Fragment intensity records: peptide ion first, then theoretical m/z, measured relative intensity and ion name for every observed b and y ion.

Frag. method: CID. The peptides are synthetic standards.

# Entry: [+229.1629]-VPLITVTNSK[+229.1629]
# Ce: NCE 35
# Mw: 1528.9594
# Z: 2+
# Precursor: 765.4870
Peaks
329.239 | 320 = b1;
376.276 | 30 = y1;
426.291 | 10 = b2;
463.308 | 50 = y2;
539.375 | 60 = b3;
577.351 | 70 = y3;
601.371 | 70 = y9++;
652.460 | 100 = b4;
678.398 | 190 = y4;
753.507 | 30 = b5;
777.467 | 70 = y5;
852.576 | 30 = b6;
878.514 | 240 = y6;
953.623 | 20 = b7;
991.599 | 80 = y7;
1067.666 | 10 = b8;
1104.683 | 20 = y8;
1154.698 | 10 = b9;
1201.735 | 999 = y9
//

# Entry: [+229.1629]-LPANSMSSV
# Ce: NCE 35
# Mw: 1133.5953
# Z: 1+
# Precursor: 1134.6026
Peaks
343.254 | 100 = b1;
440.307 | 20 = b2;
511.344 | 60 = b3;
624.266 | 30 = y6;
625.387 | 110 = b4;
712.419 | 150 = b5;
792.356 | 999 = y8;
843.460 | 230 = b6;
930.492 | 270 = b7;
1017.524 | 250 = b8
//

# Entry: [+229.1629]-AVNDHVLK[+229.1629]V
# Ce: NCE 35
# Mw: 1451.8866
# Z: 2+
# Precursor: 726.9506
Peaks
301.207 | 90 = b1;
400.276 | 100 = b2;
475.344 | 180 = y2;
489.782 | 20 = b7++;
514.319 | 80 = b3;
576.851 | 40 = y8++;
588.428 | 290 = y3;
629.346 | 999 = b4;
668.411 | 849 = b8++;
687.497 | 130 = y4;
766.405 | 150 = b5;
824.556 | 829 = y5;
865.473 | 170 = b6;
939.582 | 60 = y6;
978.557 | 140 = b7;
1053.625 | 130 = y7;
1152.694 | 80 = y8
//

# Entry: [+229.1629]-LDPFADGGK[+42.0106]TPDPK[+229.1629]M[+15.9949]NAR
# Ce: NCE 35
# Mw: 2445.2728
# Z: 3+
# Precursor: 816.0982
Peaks
343.254 | 80 = b1;
360.199 | 30 = y3;
432.750 | 20 = y5++;
458.281 | 889 = b2;
481.276 | 849 = y6++;
507.234 | 20 = y4;
538.790 | 10 = y7++;
555.334 | 80 = b3;
586.811 | 10 = b9++;
587.316 | 90 = y8++;
637.335 | 20 = b10++;
637.840 | 50 = y9++;
685.861 | 10 = b11++;
702.402 | 50 = b4;
722.893 | 30 = y10++;
743.375 | 50 = b12++;
751.403 | 20 = y11++;
773.440 | 70 = b5;
779.914 | 230 = y12++;
791.901 | 20 = b13++;
837.428 | 40 = y13++;
864.492 | 10 = y5;
872.946 | 10 = y14++;
888.466 | 529 = b6;
945.488 | 50 = b7;
946.480 | 30 = y15++;
961.545 | 210 = y6;
970.530 | 30 = b14++;
995.007 | 999 = y16++;
1002.509 | 40 = b8;
1044.048 | 30 = b15++;
1052.520 | 80 = y17++;
1076.572 | 20 = y7;
1101.069 | 50 = b16++;
1136.588 | 40 = b17++;
1172.615 | 50 = b9;
1173.625 | 110 = y8;
1273.663 | 60 = b10;
1274.672 | 60 = y9;
1485.742 | 490 = b12
//

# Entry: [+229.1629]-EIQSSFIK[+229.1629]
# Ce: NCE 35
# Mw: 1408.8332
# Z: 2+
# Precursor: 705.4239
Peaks
359.213 | 939 = b1;
376.276 | 789 = y1;
472.297 | 549 = b2;
489.360 | 480 = y2;
600.355 | 699 = b3;
636.428 | 370 = y3;
687.387 | 380 = b4;
723.460 | 460 = y4;
774.419 | 310 = b5;
810.492 | 999 = y5;
921.488 | 869 = b6;
938.551 | 769 = y6;
1034.572 | 659 = b7;
1051.635 | 879 = y7
//

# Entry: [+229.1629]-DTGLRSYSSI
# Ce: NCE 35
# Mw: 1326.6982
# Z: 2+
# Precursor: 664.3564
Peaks
219.134 | 50 = y2;
306.166 | 20 = y3;
345.197 | 629 = b1;
386.729 | 390 = b5++;
413.227 | 100 = y7++;
430.245 | 130 = b6++;
446.245 | 90 = b2;
503.266 | 170 = b3;
511.777 | 160 = b7++;
555.293 | 320 = b8++;
556.261 | 20 = y5;
598.809 | 829 = b9++;
616.350 | 300 = b4;
712.362 | 110 = y6;
772.451 | 60 = b5;
825.446 | 100 = y7;
859.484 | 10 = b6;
882.468 | 180 = y8;
983.516 | 999 = y9;
1022.547 | 30 = b7;
1109.579 | 20 = b8;
1196.611 | 20 = b9
//

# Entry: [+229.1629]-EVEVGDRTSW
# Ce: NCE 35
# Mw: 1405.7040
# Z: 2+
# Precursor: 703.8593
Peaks
205.097 | 20 = y1;
292.129 | 70 = y2;
332.656 | 20 = y5++;
359.213 | 350 = b1;
393.177 | 20 = y3;
458.281 | 260 = b2;
507.775 | 410 = b7++;
549.278 | 989 = y4;
558.298 | 120 = b8++;
587.324 | 789 = b3;
601.814 | 320 = b9++;
664.305 | 40 = y5;
686.392 | 460 = b4;
721.326 | 160 = y6;
743.414 | 100 = b5;
820.395 | 480 = y7;
858.441 | 999 = b6;
949.437 | 230 = y8;
1014.542 | 10 = b7;
1048.506 | 410 = y9;
1202.621 | 10 = b9
//

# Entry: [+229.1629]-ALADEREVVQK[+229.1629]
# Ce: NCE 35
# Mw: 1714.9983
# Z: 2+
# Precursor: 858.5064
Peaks
301.207 | 100 = b1;
376.276 | 220 = y1;
414.291 | 110 = b2;
485.328 | 100 = b3;
494.311 | 160 = y6++;
504.334 | 170 = y2;
557.309 | 10 = b8++;
558.832 | 849 = y7++;
600.355 | 999 = b4;
603.403 | 160 = y3;
606.843 | 20 = b9++;
616.346 | 50 = y8++;
651.864 | 40 = y9++;
670.872 | 60 = b10++;
702.471 | 170 = y4;
708.406 | 50 = y10++;
729.398 | 220 = b5;
831.514 | 160 = y5;
885.499 | 60 = b6;
987.615 | 290 = y6;
1014.542 | 100 = b7;
1113.610 | 110 = b8;
1116.657 | 869 = y7;
1212.679 | 250 = b9;
1231.684 | 90 = y8;
1302.721 | 70 = y9;
1340.737 | 230 = b10;
1415.806 | 100 = y10
//

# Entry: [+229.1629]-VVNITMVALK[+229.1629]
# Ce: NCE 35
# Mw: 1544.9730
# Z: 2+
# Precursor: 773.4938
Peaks
329.239 | 480 = b1;
376.276 | 729 = y1;
395.757 | 10 = y5++;
428.307 | 310 = b2;
446.280 | 20 = y6++;
489.360 | 460 = y2;
542.350 | 609 = b3;
559.844 | 40 = y8++;
560.397 | 779 = y3;
655.434 | 729 = b4;
659.465 | 470 = y4;
756.482 | 350 = b5;
790.506 | 420 = y5;
887.522 | 420 = b6;
891.553 | 999 = y6;
986.591 | 719 = b7;
1004.638 | 210 = y7;
1057.628 | 529 = b8;
1118.681 | 569 = y8;
1170.712 | 290 = b9;
1217.749 | 619 = y9
//

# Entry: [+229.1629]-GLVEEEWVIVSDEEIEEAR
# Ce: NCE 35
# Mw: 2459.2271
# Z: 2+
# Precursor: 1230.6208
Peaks
375.199 | 20 = y3;
400.276 | 150 = b2;
499.344 | 180 = b3;
504.241 | 40 = y4;
588.773 | 30 = y10++;
617.325 | 110 = y5;
628.387 | 270 = b4;
746.368 | 80 = y6;
757.429 | 300 = b5;
787.888 | 20 = y13++;
852.410 | 50 = y14++;
875.411 | 769 = y7;
886.472 | 679 = b6;
916.931 | 30 = y15++;
981.452 | 50 = y16++;
990.437 | 110 = y8;
1030.987 | 90 = y17++;
1072.551 | 619 = b7;
1077.469 | 629 = y9;
1087.529 | 20 = y18++;
1171.620 | 999 = b8;
1176.538 | 549 = y10;
1284.704 | 500 = b9;
1289.622 | 719 = y11;
1383.772 | 290 = b10;
1388.690 | 320 = y12;
1470.804 | 50 = b11;
1574.770 | 240 = y13;
1585.831 | 170 = b12;
1703.812 | 230 = y14;
1714.874 | 40 = b13;
1832.855 | 100 = y15;
1843.916 | 40 = b14;
1961.897 | 50 = y16
//